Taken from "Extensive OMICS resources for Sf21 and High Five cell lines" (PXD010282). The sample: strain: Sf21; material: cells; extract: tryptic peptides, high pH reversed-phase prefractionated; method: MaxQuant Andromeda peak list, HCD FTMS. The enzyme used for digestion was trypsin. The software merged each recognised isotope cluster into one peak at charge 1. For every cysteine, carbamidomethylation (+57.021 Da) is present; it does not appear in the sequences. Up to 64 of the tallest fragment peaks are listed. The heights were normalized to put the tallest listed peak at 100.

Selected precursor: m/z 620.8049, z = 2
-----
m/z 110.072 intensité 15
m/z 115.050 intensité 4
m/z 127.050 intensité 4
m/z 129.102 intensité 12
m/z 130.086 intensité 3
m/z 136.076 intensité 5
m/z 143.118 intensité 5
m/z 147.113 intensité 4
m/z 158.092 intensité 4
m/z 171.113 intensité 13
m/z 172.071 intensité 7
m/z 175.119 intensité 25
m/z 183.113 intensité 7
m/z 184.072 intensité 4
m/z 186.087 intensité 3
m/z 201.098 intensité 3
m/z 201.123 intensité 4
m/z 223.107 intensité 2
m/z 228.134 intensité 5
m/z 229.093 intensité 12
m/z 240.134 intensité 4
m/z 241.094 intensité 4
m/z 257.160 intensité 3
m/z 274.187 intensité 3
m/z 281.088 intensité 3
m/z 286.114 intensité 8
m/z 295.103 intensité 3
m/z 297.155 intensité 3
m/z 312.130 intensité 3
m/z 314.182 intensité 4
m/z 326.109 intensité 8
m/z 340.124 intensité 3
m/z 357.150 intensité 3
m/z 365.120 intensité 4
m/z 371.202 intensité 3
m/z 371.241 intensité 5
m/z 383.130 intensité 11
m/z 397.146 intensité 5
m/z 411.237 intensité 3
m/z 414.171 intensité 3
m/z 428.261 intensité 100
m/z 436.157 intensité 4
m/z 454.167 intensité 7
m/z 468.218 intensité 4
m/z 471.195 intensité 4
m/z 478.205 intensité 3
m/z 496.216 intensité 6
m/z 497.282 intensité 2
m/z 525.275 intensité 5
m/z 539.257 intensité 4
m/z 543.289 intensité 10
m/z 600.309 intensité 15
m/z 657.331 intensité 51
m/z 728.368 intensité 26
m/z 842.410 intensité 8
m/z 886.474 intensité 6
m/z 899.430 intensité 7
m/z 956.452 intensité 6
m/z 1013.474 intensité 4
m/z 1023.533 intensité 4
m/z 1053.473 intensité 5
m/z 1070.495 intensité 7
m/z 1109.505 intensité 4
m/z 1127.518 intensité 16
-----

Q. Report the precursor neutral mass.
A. 1239.595 Da. Working: subtract the proton mass 1.00728 from the m/z, then multiply by 2.

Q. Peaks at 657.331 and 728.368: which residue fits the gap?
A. The peaks are 71.037 apart, matching alanine (A) with residue mass 71.037.

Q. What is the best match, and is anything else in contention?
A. IGGGGGNAGGN[+0.9840]GPVR
Confidence in the match: 0.99

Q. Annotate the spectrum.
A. y4 428.261, y7 657.331, y8 728.368, y1 175.119, y14 1127.518, y6 600.309, b2 171.113, internal GGN 229.093, y5 543.289, y9 842.410, internal GGGN 286.114, y10 899.430, internal GN 172.071, y13 1070.495, y11 956.452, b7-NH3 496.216, a2 143.118, y3 371.241, b3 228.134, y13-NH3 1053.473, y1-NH3 158.092, internal GG 115.050, y12 1013.474, y4-NH3 411.237, y2-NH3 257.160, y2 274.187, internal NA 186.087